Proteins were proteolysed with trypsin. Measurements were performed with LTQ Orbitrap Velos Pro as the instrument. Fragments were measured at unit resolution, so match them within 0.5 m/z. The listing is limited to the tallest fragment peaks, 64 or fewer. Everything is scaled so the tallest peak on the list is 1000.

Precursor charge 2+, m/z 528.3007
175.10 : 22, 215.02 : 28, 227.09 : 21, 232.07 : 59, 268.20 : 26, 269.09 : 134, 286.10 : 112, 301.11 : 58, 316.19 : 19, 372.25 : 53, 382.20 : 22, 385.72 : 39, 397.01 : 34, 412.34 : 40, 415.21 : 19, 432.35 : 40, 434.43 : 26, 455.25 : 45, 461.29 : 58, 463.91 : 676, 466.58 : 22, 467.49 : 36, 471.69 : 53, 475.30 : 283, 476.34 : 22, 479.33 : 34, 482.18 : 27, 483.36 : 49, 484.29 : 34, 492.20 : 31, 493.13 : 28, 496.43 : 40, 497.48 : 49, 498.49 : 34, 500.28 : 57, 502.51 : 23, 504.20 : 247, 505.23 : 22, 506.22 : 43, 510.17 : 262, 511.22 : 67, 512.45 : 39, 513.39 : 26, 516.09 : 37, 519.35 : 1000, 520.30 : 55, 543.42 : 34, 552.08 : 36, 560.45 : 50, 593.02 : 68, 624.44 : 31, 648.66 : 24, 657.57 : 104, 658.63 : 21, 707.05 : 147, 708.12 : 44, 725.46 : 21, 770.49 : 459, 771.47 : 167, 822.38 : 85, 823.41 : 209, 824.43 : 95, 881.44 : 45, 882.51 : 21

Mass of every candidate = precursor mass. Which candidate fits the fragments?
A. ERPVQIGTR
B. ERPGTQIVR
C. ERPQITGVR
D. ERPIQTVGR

ERPIQTVGR, listed as D. Matching b and y ions: 7 for A, 6 for B, 10 for C and 14 for D.

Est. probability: 99%
Explained peaks: precursor-H2O++ 519.35, y8++ 463.91, y7 770.49, y7 isotope 771.47, b2-NH3 269.09, b2 286.10, y2 232.07, b8 881.44, b4-NH3 479.33, b5 624.44, b2-H2O 268.20, y1 175.10, b6 725.46, b8 isotope 882.51, y4-NH3 415.21